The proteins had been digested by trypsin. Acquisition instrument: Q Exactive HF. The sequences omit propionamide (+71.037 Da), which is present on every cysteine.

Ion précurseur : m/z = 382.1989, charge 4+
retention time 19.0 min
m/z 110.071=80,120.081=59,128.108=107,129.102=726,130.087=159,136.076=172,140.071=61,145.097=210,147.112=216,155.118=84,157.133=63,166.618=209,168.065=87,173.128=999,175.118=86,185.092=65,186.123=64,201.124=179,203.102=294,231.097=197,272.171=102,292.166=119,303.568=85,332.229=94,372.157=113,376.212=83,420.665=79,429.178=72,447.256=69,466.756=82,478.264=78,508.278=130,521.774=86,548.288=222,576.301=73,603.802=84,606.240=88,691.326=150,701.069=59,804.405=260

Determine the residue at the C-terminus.
Lysine, written K.

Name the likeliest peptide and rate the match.
TVTEYKIDEDGKK
Estimated probability: 0.99

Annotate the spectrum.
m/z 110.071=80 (none),120.081=59 (none),128.108=107 (none),129.102=726 (y1-H2O),130.087=159 (y1-NH3),136.076=172 (immonium Y),140.071=61 (none),145.097=210 (none),147.112=216 (y1),155.118=84 (none),157.133=63 (none),166.618=209 (y3^2),168.065=87 (none),173.128=999 (a2),175.118=86 (none),185.092=65 (none),186.123=64 (GK internal),201.124=179 (b2),203.102=294 (TE-CO internal),231.097=197 (TE internal),272.171=102 (none),292.166=119 (YK internal),303.568=85 (none),332.229=94 (y3),372.157=113 (none),376.212=83 (none),420.665=79 (none),429.178=72 (none),447.256=69 (y4),466.756=82 (y8^2),478.264=78 (none),508.278=130 (none),521.774=86 (none),548.288=222 (y9^2),576.301=73 (y5),603.802=84 (y10-H2O^2),606.240=88 (none),691.326=150 (y6),701.069=59 (none),804.405=260 (y7)

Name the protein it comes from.
Eukaryotic translation initiation factor 3 subunit G (EIF3G, F2Z4J5), residues 1800 to 1812.

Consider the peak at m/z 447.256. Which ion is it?
Peak at m/z 447.256, assigned y4: the last 4 residues (DGKK), charge 1+.

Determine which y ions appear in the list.
y1, y3, y4, y5, y6, y7, y8 and y9.

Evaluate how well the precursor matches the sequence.
The calculated m/z comes out at 382.1991, for an error of -0.4 ppm.